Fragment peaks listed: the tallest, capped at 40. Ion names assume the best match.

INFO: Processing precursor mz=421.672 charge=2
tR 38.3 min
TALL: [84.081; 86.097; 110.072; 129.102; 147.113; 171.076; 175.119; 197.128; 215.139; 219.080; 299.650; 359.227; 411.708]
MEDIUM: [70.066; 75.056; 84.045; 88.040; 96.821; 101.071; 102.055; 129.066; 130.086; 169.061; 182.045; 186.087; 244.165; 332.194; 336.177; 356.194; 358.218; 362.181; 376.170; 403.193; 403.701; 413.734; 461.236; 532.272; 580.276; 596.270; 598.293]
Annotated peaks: 147.113 (y1), 596.270 (y5), 129.102 (y1-H2O), 130.086 (y1-NH3), 532.272 (y5-CH4SO), 88.040 (a1), 219.080 (a2), 84.045 (Q-NH3 immonium), 84.081 (K-NH3 immonium), 101.071 (Q immonium)
Proposed peptide: DMSSQM(ox)K 0.80; DM(ox)SSQMK 0.10
The fragments leave the site open.
Observed mass: 841.329 Da

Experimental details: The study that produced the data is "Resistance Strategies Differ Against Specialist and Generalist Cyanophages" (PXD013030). The sample: organism: Synechococcus; treatment: uninfected. The proteins underwent trypsin digestion. Instrument: Q Exactive (fragmentation by HCD).